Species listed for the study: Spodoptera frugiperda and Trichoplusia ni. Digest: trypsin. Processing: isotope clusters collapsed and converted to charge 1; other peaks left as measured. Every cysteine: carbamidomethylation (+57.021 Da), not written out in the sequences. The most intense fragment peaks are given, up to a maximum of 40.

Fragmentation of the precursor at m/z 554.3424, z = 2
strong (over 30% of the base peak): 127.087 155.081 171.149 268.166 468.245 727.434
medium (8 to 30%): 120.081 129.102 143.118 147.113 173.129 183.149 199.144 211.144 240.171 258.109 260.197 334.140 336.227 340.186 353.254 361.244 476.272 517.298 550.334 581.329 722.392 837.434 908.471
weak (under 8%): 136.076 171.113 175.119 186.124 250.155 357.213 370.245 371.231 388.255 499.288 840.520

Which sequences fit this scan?
#1 GPLIPIEQIK: 99%

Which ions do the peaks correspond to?
127.087 a2
129.102 y1-18
147.113 y1
155.081 b2
183.149 int(PL-28)
211.144 int(PL)
240.171 a3
250.155 b3-18
258.109 int(EQ)
260.197 y2
268.166 b3
340.186 int(PIE)
370.245 y3-18
371.231 y3-17
388.255 y3
468.245 int(PIEQ)
499.288 y4-18
517.298 y4
581.329 int(PIEQI)
727.434 y6
840.520 y7

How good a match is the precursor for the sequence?
theoretical_mz=554.3422; error=+0.3 ppm.

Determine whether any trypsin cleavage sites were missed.
None were missed.

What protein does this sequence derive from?
Isoleucine--tRNA ligase, cytoplasmic (LOC118274277, A0A2H1W1Y2, Spodoptera frugiperda), residues 1028 to 1037.

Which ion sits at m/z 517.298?
m/z 517.298 corresponds to y4, i.e. the last 4 residues (EQIK), charge 1+.